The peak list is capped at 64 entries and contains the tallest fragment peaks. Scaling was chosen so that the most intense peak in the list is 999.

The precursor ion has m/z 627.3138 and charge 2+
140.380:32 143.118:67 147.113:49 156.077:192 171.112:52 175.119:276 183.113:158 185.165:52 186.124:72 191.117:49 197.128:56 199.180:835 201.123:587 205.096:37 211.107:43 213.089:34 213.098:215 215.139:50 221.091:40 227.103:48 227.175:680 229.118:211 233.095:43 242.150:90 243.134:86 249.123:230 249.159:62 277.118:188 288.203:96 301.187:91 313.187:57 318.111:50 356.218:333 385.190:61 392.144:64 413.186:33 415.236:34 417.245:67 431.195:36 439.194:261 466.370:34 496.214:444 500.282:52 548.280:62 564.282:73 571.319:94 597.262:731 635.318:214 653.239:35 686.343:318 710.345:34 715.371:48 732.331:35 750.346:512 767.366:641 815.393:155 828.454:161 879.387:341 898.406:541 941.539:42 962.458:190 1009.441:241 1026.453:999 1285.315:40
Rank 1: ILEMGITGPEGH (confidence 99%)
Elemental formula: C54H88N14O18S | Source protein: Dihydropyrimidinase-related protein 1 (Crmp1, P97427)
Marked peaks:
140.380 32 ?
143.118 67 internal GI-CO
147.113 49 ?
156.077 192 y1
171.112 52 internal GI
175.119 276 ?
183.113 158 ?
185.165 52 ?
186.124 72 ?
191.117 49 ?
197.128 56 internal IT-H2O
199.180 835 a2
201.123 587 ?
205.096 37 ?
211.107 43 ?
213.089 34 ?
213.098 215 y2
215.139 50 internal IT
221.091 40 ?
227.103 48 internal PE
227.175 680 b2
229.118 211 ?
233.095 43 ?
242.150 90 ?
243.134 86 internal LE
249.123 230 ?
249.159 62 ?
277.118 188 ?
288.203 96 ?
301.187 91 ?
313.187 57 ?
318.111 50 internal EMG
356.218 333 b3
385.190 61 ?
392.144 64 ?
413.186 33 ?
415.236 34 ?
417.245 67 ?
431.195 36 internal LEMG
439.194 261 y4
466.370 34 ?
496.214 444 y5
500.282 52 ?
548.280 62 ?
564.282 73 ?
571.319 94 ?
597.262 731 y6
635.318 214 ?
653.239 35 ?
686.343 318 ?
710.345 34 y7
715.371 48 ?
732.331 35 ?
750.346 512 ?
767.366 641 y8
815.393 155 ?
828.454 161 ?
879.387 341 ?
898.406 541 y9
941.539 42 ?
962.458 190 ?
1009.441 241 y10-H2O
1026.453 999 ?
1285.315 40 ?

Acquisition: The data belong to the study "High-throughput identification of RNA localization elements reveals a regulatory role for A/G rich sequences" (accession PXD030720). The sample analysed here came from Mus musculus. Sample details: material: RNA pull-down eluate from differentiated neuronal cell lysate; extract: desthiobiotinylated RNA affinity purification. The digesting enzyme was trypsin. The spectra were recorded on Q Exactive HF. Where isotope peaks gave a fragment's charge, it was converted to its singly charged m/z.